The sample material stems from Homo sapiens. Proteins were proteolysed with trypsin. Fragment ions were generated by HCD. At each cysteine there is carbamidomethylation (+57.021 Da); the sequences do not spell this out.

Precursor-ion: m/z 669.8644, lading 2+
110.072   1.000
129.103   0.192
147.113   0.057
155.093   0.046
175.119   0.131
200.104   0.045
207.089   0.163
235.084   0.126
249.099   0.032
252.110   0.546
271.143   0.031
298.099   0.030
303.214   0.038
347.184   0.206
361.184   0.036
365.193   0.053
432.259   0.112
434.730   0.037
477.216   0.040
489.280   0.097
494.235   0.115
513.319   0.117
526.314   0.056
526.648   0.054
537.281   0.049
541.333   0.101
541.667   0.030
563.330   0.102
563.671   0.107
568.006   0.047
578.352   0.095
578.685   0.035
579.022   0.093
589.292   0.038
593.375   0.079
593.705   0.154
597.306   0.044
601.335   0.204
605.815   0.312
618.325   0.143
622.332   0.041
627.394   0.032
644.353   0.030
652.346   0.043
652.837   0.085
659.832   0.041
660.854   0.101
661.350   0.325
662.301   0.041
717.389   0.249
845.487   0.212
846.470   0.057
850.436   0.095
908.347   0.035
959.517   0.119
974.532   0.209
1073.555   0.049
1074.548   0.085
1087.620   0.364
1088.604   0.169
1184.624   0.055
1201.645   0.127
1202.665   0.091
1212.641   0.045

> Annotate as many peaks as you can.
147.113 -> y1 +K, 303.214 -> y2 +R, 432.259 -> y3 +E, 489.280 -> y4 +G, 618.325 -> y5 +E, 717.389 -> y6 +V, 845.487 -> y7 +K, 974.532 -> y8 +E, 1087.620 -> y9 +L, 1201.645 -> y10 +N, 601.335 -> y10 2+, 252.110 -> b2 +HN, 365.193 -> b3 +L, 494.235 -> b4 +E, 622.332 -> b5 +K, 850.436 -> b7 +VE, 129.103 -> y1-H2O, 1184.624 -> y10-NH3, 235.084 -> b2-NH3, 347.184 -> b3-H2O, 477.216 -> b4-NH3, 660.854 -> precursor-H2O 2+, 661.350 -> precursor-NH3 2+, 110.072 -> imm(H)

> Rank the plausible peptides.
1. HNLEKVEGERK 99%